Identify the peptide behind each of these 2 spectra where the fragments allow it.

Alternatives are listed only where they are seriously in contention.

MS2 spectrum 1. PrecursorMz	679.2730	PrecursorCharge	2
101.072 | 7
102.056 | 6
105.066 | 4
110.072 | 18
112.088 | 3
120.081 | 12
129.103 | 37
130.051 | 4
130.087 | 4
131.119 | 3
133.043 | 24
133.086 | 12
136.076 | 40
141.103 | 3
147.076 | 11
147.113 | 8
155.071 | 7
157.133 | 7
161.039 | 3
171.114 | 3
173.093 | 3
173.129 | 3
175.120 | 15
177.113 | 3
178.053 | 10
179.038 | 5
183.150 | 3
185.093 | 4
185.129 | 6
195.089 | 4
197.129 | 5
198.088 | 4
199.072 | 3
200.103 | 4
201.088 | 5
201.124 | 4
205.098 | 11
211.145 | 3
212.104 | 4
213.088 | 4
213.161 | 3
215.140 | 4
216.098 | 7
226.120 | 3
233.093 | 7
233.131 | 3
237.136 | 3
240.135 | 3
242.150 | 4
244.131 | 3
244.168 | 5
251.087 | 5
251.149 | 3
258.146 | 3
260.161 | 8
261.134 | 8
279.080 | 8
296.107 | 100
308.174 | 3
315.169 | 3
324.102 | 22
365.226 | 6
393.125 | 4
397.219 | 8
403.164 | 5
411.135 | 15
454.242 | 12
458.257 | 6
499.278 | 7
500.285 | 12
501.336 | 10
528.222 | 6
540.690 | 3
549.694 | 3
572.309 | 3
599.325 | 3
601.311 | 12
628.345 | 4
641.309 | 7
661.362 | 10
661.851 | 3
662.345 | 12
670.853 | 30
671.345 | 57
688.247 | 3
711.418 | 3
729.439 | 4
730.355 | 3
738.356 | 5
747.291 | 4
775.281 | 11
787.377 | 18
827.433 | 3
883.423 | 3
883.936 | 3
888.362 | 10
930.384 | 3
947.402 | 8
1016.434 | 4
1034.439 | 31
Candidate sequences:
1. C(+57.02)YSC(+57.02)GEFGHIQ: 0.99
Source protein: CCHC-type zinc finger nucleic acid binding protein (CNBP, P62633)
Species: Homo sapiens
Observed mass: 1356.531 Da
Peaks accounted for: 101.072 = imm. Q | 102.056 = imm. E | 110.072 = imm. H | 120.081 = imm. F | 130.051 = y_1-NH3 | 133.043 = a_1 | 136.076 = imm. Y | 147.076 = y_1 | 195.089 = int. GH | 205.098 = int. FG | 242.150 = y_2-H2O | 251.149 = int. HI | 260.161 = y_2 | 296.107 = a_2 | 308.174 = int. GHI | 324.102 = b_2 | 393.125 = b_3-H2O | 397.219 = y_3 | 411.135 = b_3 | 454.242 = y_4 | 540.690 = b_9-H2O++ | 549.694 = b_9++ | 601.311 = y_5 | 730.355 = y_6 | 787.377 = y_7 | 930.384 = y_8-NH3 | 947.402 = y_8 | 1016.434 = y_9-H2O | 1034.439 = y_9

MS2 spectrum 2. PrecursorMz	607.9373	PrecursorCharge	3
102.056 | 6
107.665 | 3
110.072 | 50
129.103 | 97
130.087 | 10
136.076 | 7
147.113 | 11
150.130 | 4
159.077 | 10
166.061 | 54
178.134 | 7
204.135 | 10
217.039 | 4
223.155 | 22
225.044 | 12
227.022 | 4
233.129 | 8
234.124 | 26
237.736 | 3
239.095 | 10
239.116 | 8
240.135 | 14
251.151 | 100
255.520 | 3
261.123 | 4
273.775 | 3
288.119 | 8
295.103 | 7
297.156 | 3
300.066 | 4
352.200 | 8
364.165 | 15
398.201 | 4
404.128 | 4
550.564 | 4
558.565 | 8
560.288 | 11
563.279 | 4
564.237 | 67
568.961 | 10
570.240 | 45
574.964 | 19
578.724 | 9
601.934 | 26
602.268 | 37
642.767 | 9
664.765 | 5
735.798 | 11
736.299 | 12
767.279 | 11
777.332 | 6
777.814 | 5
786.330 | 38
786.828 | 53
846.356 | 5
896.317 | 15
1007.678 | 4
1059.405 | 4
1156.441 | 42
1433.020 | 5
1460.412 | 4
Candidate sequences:
1. IHTGEKPYEC(+57.02)DQC(+57.02)GK: 0.30
2. none of these: 0.70
Observed mass: 1820.790 Da
Peaks accounted for: 102.056 = imm. E | 110.072 = imm. H | 129.103 = y_1-H2O | 130.087 = y_1-NH3 | 136.076 = imm. Y | 147.113 = y_1 | 159.077 = int. TG | 204.135 = y_2 | 223.155 = a_2 | 233.129 = int. PY-CO | 239.116 = int. HT | 251.151 = b_2 | 261.123 = int. PY | 288.119 = int. TGE | 352.200 = b_3 | 364.165 = y_3 | 570.240 = y_14+++ | 578.724 = y_9++ | 601.934 = precursor-H2O+++ | 602.268 = precursor-NH3+++ | 642.767 = y_10++ | 735.798 = y_12++ | 736.299 = y_12++ iso1 | 767.279 = y_6 | 777.332 = y_13-H2O++ | 777.814 = y_13-NH3++ | 786.330 = y_13++ | 786.828 = y_13++ iso1 | 846.356 = y_14-NH3++ | 896.317 = y_7 | 1059.405 = y_8 | 1156.441 = y_9

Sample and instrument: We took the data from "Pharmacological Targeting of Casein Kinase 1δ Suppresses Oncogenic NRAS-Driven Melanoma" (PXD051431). This sample is of Homo sapiens origin. The study asks how oncogenic NRAS Q61 mutants are stabilised in melanoma and identifies CK1δ and the deubiquitinase USP46 as regulators. Tandem affinity purification coupled to mass spectrometry was used to find interactors of FLAG-S-tagged NRAS Q61R and USP46, compared with an empty vector control, in melanoma cells. Recorded for this sample: strain: SK-MEL-103; material: cells; treatment: bait: empty vector (FLAG-S); extract: tandem affinity purification (anti-FLAG then S-protein). Proteins were subjected to digestion with trypsin. Peptides were fragmented with HCD and the spectra were recorded on Q Exactive.